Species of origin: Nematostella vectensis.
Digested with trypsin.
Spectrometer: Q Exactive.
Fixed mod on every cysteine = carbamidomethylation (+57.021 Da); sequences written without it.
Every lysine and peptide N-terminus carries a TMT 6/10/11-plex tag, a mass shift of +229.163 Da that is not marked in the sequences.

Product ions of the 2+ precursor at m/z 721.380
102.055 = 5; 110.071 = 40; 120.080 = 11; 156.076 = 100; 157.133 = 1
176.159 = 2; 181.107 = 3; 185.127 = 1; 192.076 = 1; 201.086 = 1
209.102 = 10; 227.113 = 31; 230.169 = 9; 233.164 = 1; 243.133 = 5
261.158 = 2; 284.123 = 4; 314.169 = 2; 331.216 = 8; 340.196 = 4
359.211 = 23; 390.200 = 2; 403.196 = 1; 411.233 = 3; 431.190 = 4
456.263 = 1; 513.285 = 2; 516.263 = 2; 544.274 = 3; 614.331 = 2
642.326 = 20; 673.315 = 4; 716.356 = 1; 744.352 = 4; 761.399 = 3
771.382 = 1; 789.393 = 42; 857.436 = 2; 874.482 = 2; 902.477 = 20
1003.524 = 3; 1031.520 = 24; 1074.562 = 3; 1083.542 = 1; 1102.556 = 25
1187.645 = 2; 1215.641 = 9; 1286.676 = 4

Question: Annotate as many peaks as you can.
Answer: y1 at 156.076 | y2 at 227.113 | y3 at 340.196 | y4 at 411.233 | y10 at 1083.542 | b1 at 359.211 | b2 at 456.263 | b3 at 513.285 | b4 at 642.326 | b5 at 789.393 | b6 at 902.477 | b7 at 1031.520 | b8 at 1102.556 | b9 at 1215.641 | b10 at 1286.676 | y2-H2O at 209.102 | b5-H2O at 771.382 | a1 at 331.216 | a4 at 614.331 | a5 at 761.399 | a6 at 874.482 | a7 at 1003.524 | a8 at 1074.562 | a9 at 1187.645 | internal AL-CO at 157.133 | internal AL at 185.127 | internal EA at 201.086 | internal FL-CO at 233.164 | internal LE at 243.133 | internal FL at 261.158 | internal PGE at 284.123 | internal LEA at 314.169 | internal EFL at 390.200 | internal PGEF at 431.190 | internal PGEFL at 544.274 | internal PGEFLE at 673.315 | imm. E at 102.055 | imm. H at 110.071 | imm. F at 120.080 | intact tag at 230.169

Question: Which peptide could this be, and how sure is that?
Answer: EPGEFLEALAH
Confidence: 0.99

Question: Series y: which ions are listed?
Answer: y1, y2, y3, y4 and y10.

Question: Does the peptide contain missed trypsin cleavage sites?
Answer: It has none.